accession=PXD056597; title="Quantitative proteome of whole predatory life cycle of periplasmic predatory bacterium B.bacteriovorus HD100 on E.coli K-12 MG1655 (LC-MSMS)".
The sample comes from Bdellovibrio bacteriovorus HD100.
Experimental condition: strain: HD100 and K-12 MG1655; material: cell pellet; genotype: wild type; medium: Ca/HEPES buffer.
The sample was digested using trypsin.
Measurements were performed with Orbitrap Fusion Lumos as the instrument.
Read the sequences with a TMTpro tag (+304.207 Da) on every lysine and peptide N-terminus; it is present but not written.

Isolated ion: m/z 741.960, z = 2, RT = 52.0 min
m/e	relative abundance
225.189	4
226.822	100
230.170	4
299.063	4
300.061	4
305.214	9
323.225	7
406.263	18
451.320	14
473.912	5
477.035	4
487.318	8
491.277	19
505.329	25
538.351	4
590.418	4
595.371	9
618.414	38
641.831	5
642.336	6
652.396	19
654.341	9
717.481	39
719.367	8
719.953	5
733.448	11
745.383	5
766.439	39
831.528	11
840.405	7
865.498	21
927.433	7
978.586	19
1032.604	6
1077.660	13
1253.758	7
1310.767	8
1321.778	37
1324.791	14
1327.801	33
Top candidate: TVLVNGGSK
How sure: 99%
PTMs: only the fixed ones
Chemical formula: C53[13C]14H117N13[15N]4O19
Theoretical neutral mass: 1481.9063 Da
Bond coverage: 8 of 8
Species: Bdellovibrio bacteriovorus
Neutral mass: 1481.905 Da
Interpreted peaks:
* 451.320 = y1
* 538.351 = y2
* 595.371 = y3
* 652.396 = y4
* 766.439 = y5
* 865.498 = y6
* 978.586 = y7
* 1077.660 = y8
* 406.263 = b1
* 505.329 = b2
* 618.414 = b3
* 717.481 = b4
* 831.528 = b5
* 1032.604 = b8
* 487.318 = b2-18
* 590.418 = a3
* 733.448 = p-17^2
* 305.214 = whole tag